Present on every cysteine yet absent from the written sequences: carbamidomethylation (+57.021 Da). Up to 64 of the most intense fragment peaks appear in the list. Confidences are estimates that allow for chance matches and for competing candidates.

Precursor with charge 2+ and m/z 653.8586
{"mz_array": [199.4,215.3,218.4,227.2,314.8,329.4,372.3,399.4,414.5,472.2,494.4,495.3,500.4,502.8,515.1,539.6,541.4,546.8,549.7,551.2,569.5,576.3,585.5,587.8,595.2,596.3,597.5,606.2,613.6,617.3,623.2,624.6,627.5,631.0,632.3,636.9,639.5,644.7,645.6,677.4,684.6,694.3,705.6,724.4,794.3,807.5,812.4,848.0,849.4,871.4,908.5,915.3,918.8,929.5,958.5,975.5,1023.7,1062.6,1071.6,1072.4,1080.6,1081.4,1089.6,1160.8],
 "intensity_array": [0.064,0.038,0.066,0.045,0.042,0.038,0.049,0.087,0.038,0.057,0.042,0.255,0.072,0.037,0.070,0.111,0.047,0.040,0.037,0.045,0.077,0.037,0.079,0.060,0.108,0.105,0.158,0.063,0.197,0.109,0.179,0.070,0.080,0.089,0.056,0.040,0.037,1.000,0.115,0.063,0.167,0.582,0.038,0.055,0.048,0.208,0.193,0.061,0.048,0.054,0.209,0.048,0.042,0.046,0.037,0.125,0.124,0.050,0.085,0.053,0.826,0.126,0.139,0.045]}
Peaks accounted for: 227.2 -> b2 | 399.4 -> b4 | 472.2 -> a5 | 495.3 -> y4 | 500.4 -> b5 | 597.5 -> y11^2+ | 613.6 -> b6 | 623.2 -> y5 | 644.7 -> precursor-H2O^2+ | 677.4 -> y6-NH3 | 684.6 -> b7 | 694.3 -> y6 | 794.3 -> b8-H2O | 807.5 -> y7 | 812.4 -> b8 | 908.5 -> y8 | 958.5 -> b9-NH3 | 975.5 -> b9 | 1023.7 -> y9 | 1062.6 -> y10-H2O | 1071.6 -> b10-H2O | 1080.6 -> y10 | 1081.4 -> y10 M+1 | 1089.6 -> b10 | 1160.8 -> b11
Interpretation: IIGDTLAQYNAK - secure
Modified residues: none
Elemental formula: C58H95N15O19
Error: +7.5 ppm
Share of listed intensity explained: 69%
Bond coverage: 11 of 11
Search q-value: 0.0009
Protein match: Carbohydrate esterase family 4 protein (M408DRAFT_333574, A0A0C3AMK7)
Protein positions: 55-66
Protein's organism: Serendipita vermifera
Precursor neutral mass: 1305.703 Da
Order not shown by the fragments: none

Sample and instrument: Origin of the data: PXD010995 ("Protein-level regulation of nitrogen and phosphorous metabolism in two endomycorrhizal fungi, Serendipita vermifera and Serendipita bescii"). Organism: Serendipita vermifera MAFF 305830. Recorded for this sample: method: 2D LC-MS/MS, LTQ Orbitrap. Protein digestion was performed with trypsin. The fragment scans are low resolution (about ±0.5 m/z).